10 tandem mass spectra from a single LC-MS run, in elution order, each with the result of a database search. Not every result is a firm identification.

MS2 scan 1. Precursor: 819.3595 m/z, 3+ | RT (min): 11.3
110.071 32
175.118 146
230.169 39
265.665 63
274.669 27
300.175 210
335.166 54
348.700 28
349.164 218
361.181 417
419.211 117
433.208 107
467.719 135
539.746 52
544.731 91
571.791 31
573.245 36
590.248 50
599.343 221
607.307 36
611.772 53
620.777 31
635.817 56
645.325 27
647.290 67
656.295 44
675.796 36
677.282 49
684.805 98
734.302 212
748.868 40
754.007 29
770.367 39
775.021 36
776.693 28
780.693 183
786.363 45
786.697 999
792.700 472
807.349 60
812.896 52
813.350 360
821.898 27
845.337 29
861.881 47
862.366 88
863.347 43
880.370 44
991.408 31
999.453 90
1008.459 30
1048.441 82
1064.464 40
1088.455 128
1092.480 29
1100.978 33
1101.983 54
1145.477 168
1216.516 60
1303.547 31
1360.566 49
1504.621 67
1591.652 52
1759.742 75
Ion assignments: {"175.118": "y1", "230.169": "tag ion", "265.665": "b3^2+", "300.175": "b4-H3PO4^2+", "348.700": "b5-H3PO4^2+", "349.164": "b4^2+", "361.181": "y3", "433.208": "b6^2+", "467.719": "b7-H2O^2+", "539.746": "b9-H2O^2+", "544.731": "y11^2+", "571.791": "b11-H3PO4^2+", "573.245": "y12^2+", "590.248": "y6", "599.343": "b4-H3PO4", "607.307": "b12-H3PO4^2+", "611.772": "b11-H2O^2+", "620.777": "b11^2+", "635.817": "b13-H3PO4^2+", "647.290": "b12-H2O^2+", "656.295": "b12^2+", "675.796": "b13-H2O^2+", "677.282": "y7", "684.805": "b13^2+", "734.302": "y8", "748.868": "b15-H3PO4^2+", "786.697": "prec-H3PO4^3+", "812.896": "b16-H3PO4^2+", "813.350": "prec-H2O^3+", "845.337": "y9-NH3", "861.881": "b16^2+", "862.366": "y9", "880.370": "y20^2+", "991.408": "y10", "999.453": "b21-H3PO4^2+", "1048.441": "b21^2+", "1088.455": "y11", "1092.480": "b23-H3PO4^2+", "1145.477": "y12", "1216.516": "y13", "1303.547": "y14", "1360.566": "y15", "1504.621": "y17", "1591.652": "y18", "1759.742": "y20"}
Rank 1: (tmt)-GSRS(ph)PASGSGSAGPQ(deam)QGSGGDGER (60%) or (tmt)-GSRS(ph)PASGSGSAGPQQ(deam)GSGGDGER (25%)

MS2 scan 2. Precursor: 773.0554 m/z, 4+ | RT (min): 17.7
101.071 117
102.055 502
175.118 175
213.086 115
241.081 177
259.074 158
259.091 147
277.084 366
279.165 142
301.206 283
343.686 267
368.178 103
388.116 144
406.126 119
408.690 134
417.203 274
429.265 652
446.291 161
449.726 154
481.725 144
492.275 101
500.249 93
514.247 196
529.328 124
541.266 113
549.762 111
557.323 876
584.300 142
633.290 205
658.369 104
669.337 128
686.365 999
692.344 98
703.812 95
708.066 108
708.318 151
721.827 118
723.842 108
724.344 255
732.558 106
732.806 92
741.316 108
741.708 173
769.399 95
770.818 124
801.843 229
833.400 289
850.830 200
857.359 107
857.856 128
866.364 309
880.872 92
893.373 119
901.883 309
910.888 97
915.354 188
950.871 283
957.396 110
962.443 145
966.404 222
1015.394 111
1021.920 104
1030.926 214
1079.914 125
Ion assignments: {"101.071": "Q immonium", "102.055": "E immonium", "175.118": "y1", "301.206": "b1", "429.265": "b2", "492.275": "y8-H3PO4^2+", "529.328": "a3", "541.266": "y8^2+", "557.323": "b3", "633.290": "y10-H3PO4^2+", "658.369": "a4", "669.337": "b4-NH3", "686.365": "b4", "708.318": "y5-NH3"}
Rank 1: (tmt)-AQQEMEEAEC(cam)C(cam)ES(ph)DAERRS(ph)LNR via the M+2 peak (90%)
Monoisotopic mass: 3086.2133 Da; Order taken from the database: M5-D14, A15-N21

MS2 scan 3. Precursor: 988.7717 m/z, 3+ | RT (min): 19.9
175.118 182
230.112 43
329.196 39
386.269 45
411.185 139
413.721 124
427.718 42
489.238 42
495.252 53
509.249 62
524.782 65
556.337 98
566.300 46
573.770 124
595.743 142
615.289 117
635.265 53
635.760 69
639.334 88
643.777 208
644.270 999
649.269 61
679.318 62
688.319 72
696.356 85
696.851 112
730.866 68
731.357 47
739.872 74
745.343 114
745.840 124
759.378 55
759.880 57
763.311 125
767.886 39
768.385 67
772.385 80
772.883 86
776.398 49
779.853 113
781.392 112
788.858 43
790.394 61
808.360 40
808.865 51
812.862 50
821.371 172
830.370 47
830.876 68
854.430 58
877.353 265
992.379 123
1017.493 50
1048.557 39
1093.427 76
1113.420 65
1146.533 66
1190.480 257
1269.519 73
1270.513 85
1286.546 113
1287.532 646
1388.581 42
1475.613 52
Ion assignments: {"175.118": "y1", "230.112": "int. TQ", "329.196": "b4-H3PO4^2+", "386.269": "b1", "411.185": "int. PPTN(deam)", "427.718": "b5^2+", "489.238": "y4", "509.249": "b6^2+", "524.782": "b7-H3PO4^2+", "556.337": "b3-H3PO4", "573.770": "b7^2+", "595.743": "y10^2+", "615.289": "b8-H2O^2+", "635.265": "y11-H2O^2+", "635.760": "y11-NH3^2+", "639.334": "b9-H3PO4^2+", "644.270": "y11^2+", "649.269": "y5", "679.318": "b9-H2O^2+", "688.319": "b9^2+", "696.356": "b10-H3PO4^2+", "739.872": "b11-H3PO4^2+", "745.343": "b10^2+", "745.840": "b10^2+ M+1", "763.311": "y6", "779.853": "b11-H2O^2+", "788.858": "b11^2+", "790.394": "b12-H3PO4^2+", "830.370": "b12-H2O^2+", "830.876": "b12-NH3^2+", "854.430": "b5", "877.353": "y7", "992.379": "y8", "1017.493": "b6", "1048.557": "b7-H3PO4", "1093.427": "y9", "1146.533": "b7", "1190.480": "y10", "1269.519": "y11-H2O", "1270.513": "y11-NH3", "1287.532": "y11", "1388.581": "y12", "1475.613": "y13"}
Rank 1: (tmt)-RT(ph)STVYETQNSTPPTN(deam)NNC(cam)AQDR (85%) or anything else (15%)
Monoisotopic mass: 2963.2919 Da; Order taken from the database: T2-V5, T8-Q9, A20-D22

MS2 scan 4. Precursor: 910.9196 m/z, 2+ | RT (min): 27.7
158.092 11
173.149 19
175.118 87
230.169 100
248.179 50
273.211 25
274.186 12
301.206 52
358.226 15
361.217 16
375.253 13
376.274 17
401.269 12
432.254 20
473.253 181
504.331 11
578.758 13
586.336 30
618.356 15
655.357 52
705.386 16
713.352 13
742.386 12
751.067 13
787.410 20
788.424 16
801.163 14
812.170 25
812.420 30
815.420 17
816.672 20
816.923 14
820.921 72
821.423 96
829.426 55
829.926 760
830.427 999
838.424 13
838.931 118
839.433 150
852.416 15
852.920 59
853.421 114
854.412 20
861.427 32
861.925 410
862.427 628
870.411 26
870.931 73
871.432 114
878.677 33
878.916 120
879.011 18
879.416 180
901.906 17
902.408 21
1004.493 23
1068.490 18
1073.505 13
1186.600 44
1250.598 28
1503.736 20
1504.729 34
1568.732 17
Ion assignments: {"158.092": "y1-NH3", "175.118": "y1", "230.169": "tag ion", "273.211": "a1", "274.186": "y2", "301.206": "b1", "358.226": "b2", "361.217": "y3", "432.254": "y4", "473.253": "b3", "586.336": "b4", "618.356": "y6", "655.357": "b5-H3PO4", "705.386": "y7", "742.386": "b6-H3PO4", "788.424": "y8-CH4SO", "852.416": "y8", "861.925": "prec-H3PO4^2+", "862.427": "prec-H3PO4^2+ M+1", "871.432": "b7-H3PO4", "878.916": "prec-CH4SO^2+", "879.416": "prec-CH4SO^2+ M+1", "901.906": "prec-H2O^2+", "902.408": "prec-NH3^2+", "1004.493": "y10-CH4SO", "1068.490": "y10", "1250.598": "y12-H3PO4"}
Rank 1: (tmt)-AGDLS(ph)SEM(ox)SSVASVR (98%)
Monoisotopic mass: 1819.8226 Da; Order taken from the database: S6-E7, S10-V11

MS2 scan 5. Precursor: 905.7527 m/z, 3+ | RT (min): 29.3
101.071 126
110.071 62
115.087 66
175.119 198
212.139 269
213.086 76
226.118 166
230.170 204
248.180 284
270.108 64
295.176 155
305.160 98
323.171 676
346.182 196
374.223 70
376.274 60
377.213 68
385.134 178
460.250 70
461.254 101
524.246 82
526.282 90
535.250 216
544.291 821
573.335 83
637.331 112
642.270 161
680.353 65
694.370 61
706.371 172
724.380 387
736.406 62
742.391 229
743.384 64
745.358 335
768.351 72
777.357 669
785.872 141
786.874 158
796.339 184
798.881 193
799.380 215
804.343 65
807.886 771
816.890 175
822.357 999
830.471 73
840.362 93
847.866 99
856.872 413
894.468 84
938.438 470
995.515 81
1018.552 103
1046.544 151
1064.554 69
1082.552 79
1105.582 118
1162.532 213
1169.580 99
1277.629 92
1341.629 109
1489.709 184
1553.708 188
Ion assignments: {"101.071": "Q immonium", "175.119": "y1", "213.086": "int. PN(deam)", "226.118": "int. PQ", "230.170": "tag ion", "270.108": "int. PN(deam)G", "323.171": "int. PPQ", "374.223": "b2", "377.213": "y3", "385.134": "int. PN(deam)GD", "460.250": "y4-CH4SO", "461.254": "b3", "524.246": "y4", "535.250": "int. PPQPN(deam)", "544.291": "b4-H3PO4", "573.335": "y5-CH4SO", "637.331": "y5", "642.270": "b4", "736.406": "y6", "742.391": "b6-H3PO4", "745.358": "y15-CH4SO^2+", "768.351": "y15-H2O^2+", "777.357": "y15^2+", "822.357": "b6-H2O", "830.471": "y8-CH4SO", "840.362": "b6", "894.468": "y8", "938.438": "y18^2+", "995.515": "y9", "1018.552": "y10-CH4SO", "1064.554": "b9-H3PO4", "1082.552": "y10", "1105.582": "y11-CH4SO", "1162.532": "b9", "1169.580": "y11", "1277.629": "y13-CH4SO", "1341.629": "y13", "1489.709": "y15-CH4SO", "1553.708": "y15"}
Rank 1: (tmt)-SGST(ph)PTPPQPN(deam)GDSSTSAVIM(ox)TTR (90%)
Monoisotopic mass: 2714.2309 Da; Order taken from the database: S1-G2, P5-T6, P7-Q9, P10-N11, G12-D13, S17-A18

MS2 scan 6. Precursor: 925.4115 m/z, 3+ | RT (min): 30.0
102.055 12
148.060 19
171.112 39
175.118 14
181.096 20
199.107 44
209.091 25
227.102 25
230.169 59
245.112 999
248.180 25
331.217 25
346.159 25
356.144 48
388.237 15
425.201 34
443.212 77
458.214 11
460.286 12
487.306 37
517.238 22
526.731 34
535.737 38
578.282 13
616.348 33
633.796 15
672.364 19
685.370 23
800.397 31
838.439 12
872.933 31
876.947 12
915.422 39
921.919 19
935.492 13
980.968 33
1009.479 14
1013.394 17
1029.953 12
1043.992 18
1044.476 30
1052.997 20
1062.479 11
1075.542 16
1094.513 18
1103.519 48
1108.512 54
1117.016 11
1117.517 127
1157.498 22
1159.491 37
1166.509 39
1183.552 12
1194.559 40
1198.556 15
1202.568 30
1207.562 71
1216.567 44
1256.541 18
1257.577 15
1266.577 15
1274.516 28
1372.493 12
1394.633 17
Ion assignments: {"102.055": "E immonium", "148.060": "y1", "171.112": "int. PT-CO", "181.096": "int. PT-H2O", "199.107": "int. PT", "227.102": "y2-H2O", "230.169": "tag ion", "245.112": "y2", "331.217": "b1", "346.159": "y3", "388.237": "b2", "425.201": "y4-H2O", "443.212": "y4", "487.306": "b3", "616.348": "b4", "685.370": "b5-H3PO4", "800.397": "b6-H3PO4", "872.933": "b12-H3PO4^2+", "915.422": "b7-H3PO4", "921.919": "b12^2+", "980.968": "b14-H3PO4^2+", "1009.479": "b15-H3PO4^2+", "1013.394": "b7", "1029.953": "b14^2+", "1052.997": "b16-H3PO4^2+", "1117.517": "b17-H3PO4^2+", "1157.498": "b17-H2O^2+", "1159.491": "b9-H3PO4", "1166.509": "b17^2+", "1216.567": "b19-H3PO4^2+", "1256.541": "b19-H2O^2+", "1274.516": "b10-H3PO4", "1372.493": "b10"}
Rank 1: (tmt)-TGVES(ph)DDEN(deam)DLK(tmt)SEGSEPTPE (90%)
Monoisotopic mass: 2773.2108 Da; Order taken from the database: S5-D7, E8-D10, L11-K12, S13-E14, G15-E17

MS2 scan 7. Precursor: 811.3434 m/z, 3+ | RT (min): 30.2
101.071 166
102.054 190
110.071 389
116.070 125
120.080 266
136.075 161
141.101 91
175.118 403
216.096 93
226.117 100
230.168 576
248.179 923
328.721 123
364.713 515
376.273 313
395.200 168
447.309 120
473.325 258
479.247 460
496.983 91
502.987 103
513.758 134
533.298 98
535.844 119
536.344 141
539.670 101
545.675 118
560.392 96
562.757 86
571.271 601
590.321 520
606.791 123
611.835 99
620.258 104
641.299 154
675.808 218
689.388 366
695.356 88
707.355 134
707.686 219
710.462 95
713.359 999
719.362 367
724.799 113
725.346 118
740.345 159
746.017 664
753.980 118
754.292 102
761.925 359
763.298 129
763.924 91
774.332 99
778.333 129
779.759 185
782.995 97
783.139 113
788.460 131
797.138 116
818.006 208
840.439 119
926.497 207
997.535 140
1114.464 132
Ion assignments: {"175.118": "y1", "216.096": "int. GGT", "230.168": "tag ion", "364.713": "b4^2+", "479.247": "b6^2+", "513.758": "b7-H3PO4^2+", "533.298": "y5", "571.271": "b8-H3PO4^2+", "590.321": "y6", "606.791": "b9-H3PO4^2+", "620.258": "b8^2+", "689.388": "y7", "788.460": "y8"}
Rank 1: (tmt)-RLNDNDS(ph)DAS(ph)S(ph)VVGGTVTR (99%)
Monoisotopic mass: 2431.0022 Da; Order taken from the database: R1-D4, N5-D6, S7-D8, A9-S11, G15-T18

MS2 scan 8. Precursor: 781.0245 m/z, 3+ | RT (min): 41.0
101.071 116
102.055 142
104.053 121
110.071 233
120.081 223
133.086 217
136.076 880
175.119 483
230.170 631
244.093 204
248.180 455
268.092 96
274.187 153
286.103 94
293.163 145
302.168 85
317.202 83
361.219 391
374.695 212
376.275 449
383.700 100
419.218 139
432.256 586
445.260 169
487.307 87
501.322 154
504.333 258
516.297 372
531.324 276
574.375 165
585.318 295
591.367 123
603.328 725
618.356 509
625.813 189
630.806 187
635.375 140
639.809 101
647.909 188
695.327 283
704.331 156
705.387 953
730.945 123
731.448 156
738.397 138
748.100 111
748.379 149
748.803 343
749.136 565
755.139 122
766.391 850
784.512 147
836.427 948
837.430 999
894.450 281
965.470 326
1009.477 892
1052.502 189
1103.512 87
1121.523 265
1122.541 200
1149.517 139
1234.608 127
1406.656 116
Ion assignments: {"101.071": "Q immonium", "102.055": "E immonium", "104.053": "M immonium", "136.076": "Y immonium", "175.119": "y1", "230.170": "tag ion", "244.093": "int. AGD", "274.187": "y2", "317.202": "b1", "361.219": "y3", "432.256": "y4", "445.260": "b2", "516.297": "b3", "531.324": "y5", "585.318": "b4-H2O", "603.328": "b4", "618.356": "y6", "705.387": "y7", "738.397": "a5", "766.391": "b5", "836.427": "y8", "837.430": "b6", "894.450": "b7", "965.470": "y9", "1009.477": "b8", "1052.502": "y10", "1121.523": "y11-H3PO4", "1234.608": "y12-H3PO4", "1406.656": "y14-H3PO4"}
Rank 1: (tmt)-SQASYAGDLS(ph)SEMSSVASVR (90%) or (tmt)-SQASYAGDLSS(ph)EMSSVASVR (5%)
The fragments leave the site open.
Monoisotopic mass: 2340.0508 Da; Order taken from the database: L9-S10

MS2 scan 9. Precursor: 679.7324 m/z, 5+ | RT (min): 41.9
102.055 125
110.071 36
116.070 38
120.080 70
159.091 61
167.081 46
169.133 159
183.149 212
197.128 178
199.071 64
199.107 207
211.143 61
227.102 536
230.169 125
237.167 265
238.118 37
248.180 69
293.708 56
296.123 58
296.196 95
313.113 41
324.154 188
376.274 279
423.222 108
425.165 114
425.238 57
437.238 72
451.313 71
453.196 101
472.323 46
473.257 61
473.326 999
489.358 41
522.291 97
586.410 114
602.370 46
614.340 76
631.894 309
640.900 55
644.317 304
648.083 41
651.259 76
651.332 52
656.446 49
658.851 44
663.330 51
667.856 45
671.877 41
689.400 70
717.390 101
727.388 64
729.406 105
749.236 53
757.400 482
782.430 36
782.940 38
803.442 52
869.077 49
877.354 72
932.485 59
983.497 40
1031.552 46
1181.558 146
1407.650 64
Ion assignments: {"102.055": "E immonium", "169.133": "int. PV-CO", "183.149": "int. LP-CO", "197.128": "int. PV", "199.107": "int. PE-CO", "211.143": "int. LP", "227.102": "int. PE", "230.169": "tag ion", "237.167": "y2^2+", "296.196": "int. PVV", "324.154": "int. PEP", "376.274": "y1", "423.222": "int. PEPV", "425.238": "int. EPVV", "437.238": "int. PEPI", "453.196": "int. EPEP", "473.257": "b2", "473.326": "y2", "522.291": "int. PEPVV", "602.370": "y3", "614.340": "y9^2+", "644.317": "b4", "651.332": "int. PEPVVE", "663.330": "int. PEPEPI", "689.400": "y4", "727.388": "y11^2+", "729.406": "a5", "749.236": "int. PES(ph)EPE", "757.400": "b5", "803.442": "y5", "932.485": "y6", "983.497": "b7", "1031.552": "y7", "1181.558": "b9-H3PO4", "1407.650": "b11-H3PO4"}
Rank 1: (tmt)-QN(deam)GNLPES(ph)EPEPEPIPEPVVENSEPK(tmt) (85%) or anything else (15%)
Monoisotopic mass: 3393.6271 Da; Order taken from the database: Q1-N2, G3-N4, P6-E7, S8-I15, P16-E17, P18-V19

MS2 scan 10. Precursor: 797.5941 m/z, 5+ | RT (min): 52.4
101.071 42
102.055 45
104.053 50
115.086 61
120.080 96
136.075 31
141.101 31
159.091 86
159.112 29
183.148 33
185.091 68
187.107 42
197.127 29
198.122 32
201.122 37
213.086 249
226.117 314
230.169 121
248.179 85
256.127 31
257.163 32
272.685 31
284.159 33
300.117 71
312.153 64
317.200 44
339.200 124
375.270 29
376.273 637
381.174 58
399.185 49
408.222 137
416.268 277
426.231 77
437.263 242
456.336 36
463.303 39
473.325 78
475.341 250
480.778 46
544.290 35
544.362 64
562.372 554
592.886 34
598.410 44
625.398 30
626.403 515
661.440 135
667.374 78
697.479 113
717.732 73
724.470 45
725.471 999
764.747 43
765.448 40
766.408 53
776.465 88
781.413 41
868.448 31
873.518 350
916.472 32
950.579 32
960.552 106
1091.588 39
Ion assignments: {"101.071": "Q immonium", "102.055": "E immonium", "104.053": "M immonium", "159.091": "W immonium", "159.112": "int. VS-CO", "185.091": "int. SP", "187.107": "int. VS", "197.127": "int. VP", "198.122": "int. PQ-CO", "213.086": "int. PD", "226.117": "int. PQ", "230.169": "tag ion", "272.685": "y3-H2O^2+", "300.117": "int. SPD", "312.153": "int. PDV", "317.200": "b1", "339.200": "int. PQL", "376.273": "y1", "399.185": "int. SPDV", "416.268": "b2", "437.263": "y6^2+", "475.341": "y2", "480.778": "y7^2+", "544.362": "y3-H2O", "562.372": "y3", "598.410": "a4", "626.403": "b4", "661.440": "y4", "697.479": "a5", "725.471": "b5", "776.465": "y5", "873.518": "y6", "950.579": "b7", "960.552": "y7", "1091.588": "y8"}
Rank 1: (tmt)-SVPLVPQLS(ph)LQNSQTSNANDWSSEMSPDVSVK(tmt) via the M+1 peak (25%) or (tmt)-SVPLVPQLSLQNS(ph)QTSNANDWSSEMSPDVSVK(tmt) via the M+1 peak (10%) or (tmt)-SVPLVPQLSLQNSQTS(ph)NANDWSSEMSPDVSVK(tmt) via the M+1 peak (10%) or (tmt)-SVPLVPQLSLQNSQTSNANDWS(ph)SEMSPDVSVK(tmt) via the M+1 peak (10%) or anything else (45%)
The fragments leave the site open.

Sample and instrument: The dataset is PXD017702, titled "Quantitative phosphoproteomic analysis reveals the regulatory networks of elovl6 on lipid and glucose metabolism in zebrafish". This sample is of Danio rerio origin. Liver lysis in 8 M urea, trypsin digestion, TMT labelling and pooling, high-pH reverse-phase fractionation into 6 fractions, IMAC phosphopeptide enrichment; nanoLC (EASY-nLC 1000) Q Exactive Plus DDA, HCD. Recorded for this sample: material: liver; extract: IMAC phosphopeptide enrichment; tmt mix: wild type and elovl6 knockout livers. Digested with trypsin. The instrument in this experiment was Q Exactive Plus; ions were fragmented by HCD.